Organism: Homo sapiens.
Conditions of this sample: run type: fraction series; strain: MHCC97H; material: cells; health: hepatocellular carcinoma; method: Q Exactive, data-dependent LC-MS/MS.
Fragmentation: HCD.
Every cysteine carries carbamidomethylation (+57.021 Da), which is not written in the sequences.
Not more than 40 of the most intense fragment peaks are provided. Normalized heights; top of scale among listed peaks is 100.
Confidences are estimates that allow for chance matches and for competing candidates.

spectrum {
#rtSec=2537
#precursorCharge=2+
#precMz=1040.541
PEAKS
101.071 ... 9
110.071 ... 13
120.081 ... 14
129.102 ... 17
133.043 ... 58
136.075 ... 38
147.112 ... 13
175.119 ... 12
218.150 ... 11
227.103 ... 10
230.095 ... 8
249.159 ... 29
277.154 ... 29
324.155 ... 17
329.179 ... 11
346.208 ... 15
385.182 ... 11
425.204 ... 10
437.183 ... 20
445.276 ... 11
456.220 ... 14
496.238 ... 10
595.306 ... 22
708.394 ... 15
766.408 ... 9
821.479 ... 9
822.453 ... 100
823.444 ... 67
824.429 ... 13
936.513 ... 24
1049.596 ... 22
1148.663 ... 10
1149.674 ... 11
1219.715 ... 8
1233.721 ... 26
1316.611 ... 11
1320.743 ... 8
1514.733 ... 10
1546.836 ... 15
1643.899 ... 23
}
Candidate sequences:
1) IYCPPETAVLLGSYAVQAK (confidence 99%)
Modified residues: only the fixed ones | Chemical formula: C95H150N22O28S | Bonds covered: 12 of 18 | Measured neutral mass: 2079.067 Da
Identified fragments:
- y1, 147.112
- y2, 218.150
- y3, 346.208
- y4, 445.276
- y7, 766.408
- y9, 936.513
- y10, 1049.596
- y11, 1148.663
- y13, 1320.743
- y15, 1546.836
- y16, 1643.899
- y16^2, 822.453
- b2, 277.154
- b3, 437.183
- y1-H2O, 129.102
- y3-NH3, 329.179
- a2, 249.159
- internal PE, 227.103
- internal PPE, 324.155
- internal PPET, 425.204
- internal PPETA, 496.238
- internal PPETAV, 595.306
- imm(Q), 101.071
- imm(C(cam)), 133.043
- imm(Y), 136.075
- y11 iso1, 1149.674